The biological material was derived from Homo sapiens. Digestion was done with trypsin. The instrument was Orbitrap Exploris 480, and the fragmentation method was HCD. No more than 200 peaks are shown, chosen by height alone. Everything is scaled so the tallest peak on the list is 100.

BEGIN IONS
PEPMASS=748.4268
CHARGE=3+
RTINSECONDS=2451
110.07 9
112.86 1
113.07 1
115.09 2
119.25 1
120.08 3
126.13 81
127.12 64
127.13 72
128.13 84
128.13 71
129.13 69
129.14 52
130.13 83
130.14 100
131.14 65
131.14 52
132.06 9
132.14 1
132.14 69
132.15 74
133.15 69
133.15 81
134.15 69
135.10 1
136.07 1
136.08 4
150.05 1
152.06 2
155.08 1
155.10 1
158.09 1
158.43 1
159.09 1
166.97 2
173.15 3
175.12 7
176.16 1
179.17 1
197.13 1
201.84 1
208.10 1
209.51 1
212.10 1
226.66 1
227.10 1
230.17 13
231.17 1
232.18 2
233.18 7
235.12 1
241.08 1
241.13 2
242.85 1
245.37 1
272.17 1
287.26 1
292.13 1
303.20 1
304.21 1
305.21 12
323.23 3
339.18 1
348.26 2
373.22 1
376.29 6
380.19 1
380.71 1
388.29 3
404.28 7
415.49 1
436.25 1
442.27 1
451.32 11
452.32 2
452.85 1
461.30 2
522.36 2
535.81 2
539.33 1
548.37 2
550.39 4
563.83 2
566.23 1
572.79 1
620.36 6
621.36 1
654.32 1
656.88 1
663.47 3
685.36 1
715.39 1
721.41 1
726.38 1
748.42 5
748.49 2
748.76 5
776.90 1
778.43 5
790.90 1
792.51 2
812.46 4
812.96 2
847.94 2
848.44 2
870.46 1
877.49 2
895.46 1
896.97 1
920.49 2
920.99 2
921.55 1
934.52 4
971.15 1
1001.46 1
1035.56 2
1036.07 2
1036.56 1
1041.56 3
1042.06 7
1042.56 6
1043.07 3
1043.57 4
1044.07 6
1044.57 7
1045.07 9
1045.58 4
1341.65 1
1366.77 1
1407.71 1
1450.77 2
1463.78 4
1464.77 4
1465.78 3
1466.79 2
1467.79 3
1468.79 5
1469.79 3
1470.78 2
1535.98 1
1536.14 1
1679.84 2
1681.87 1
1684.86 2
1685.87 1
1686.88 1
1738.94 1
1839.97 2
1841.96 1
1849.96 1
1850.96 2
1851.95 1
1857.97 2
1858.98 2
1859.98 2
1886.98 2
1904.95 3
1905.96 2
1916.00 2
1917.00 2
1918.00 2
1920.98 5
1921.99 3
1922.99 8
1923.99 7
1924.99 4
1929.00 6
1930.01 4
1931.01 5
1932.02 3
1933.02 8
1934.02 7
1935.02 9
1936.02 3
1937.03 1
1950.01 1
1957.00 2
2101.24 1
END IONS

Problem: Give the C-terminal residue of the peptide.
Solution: It is lysine (K).

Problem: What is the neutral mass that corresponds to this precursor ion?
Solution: 2242.259 Da; that is (m/z − 1.00728) times 3.

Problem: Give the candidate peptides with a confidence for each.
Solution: [+304.2071]-VTDTGVGMTREELVK[+304.2071] (99%)

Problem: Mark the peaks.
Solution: 130.14 (tag reporter), 128.13 (tag reporter), 130.13 (tag reporter), 126.13 (tag reporter), 133.15 (tag reporter), 132.15 (tag reporter), 127.13 (tag reporter), 128.13 (tag reporter), 133.15 (tag reporter), 129.13 (tag reporter), 134.15 (tag reporter), 132.14 (tag reporter), 131.14 (tag reporter), 127.12 (tag reporter), 131.14 (tag reporter), 129.14 (tag reporter), 305.21 (tag ion), 451.32 (y1), 404.28 (b1), 376.29 (a1), 620.36 (b3), 748.42 (precursor+++), 748.76 (precursor+++ 13C), 778.43 (b5), 550.39 (y2), 812.46 (y12++), 934.52 (b7), 663.47 (y3), 877.49 (b6), 920.49 (y14++), 812.96 (y12++ 13C), 1839.97 (y14), 792.51 (y4), 920.99 (y14++ 13C), 452.32 (y1 13C), 896.97 (b14++), 721.41 (b4), 726.38 (b11++), 790.90 (b12++), 1366.77 (y9), 539.33 (y6++), 921.55 (y5), 1738.94 (y13), 621.36 (b3 13C), 132.14 (tag reporter)

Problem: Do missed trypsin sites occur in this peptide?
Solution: 1 skipped, after R10.

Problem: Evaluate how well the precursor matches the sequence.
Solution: The calculated value is m/z 748.4235, and the resulting error is +4.3 ppm.

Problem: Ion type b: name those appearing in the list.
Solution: b1, b3, b4, b5, b6, b7, b11, b12 and b14.

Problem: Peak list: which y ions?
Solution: y1, y2, y3, y4, y5, y6, y9, y12, y13 and y14.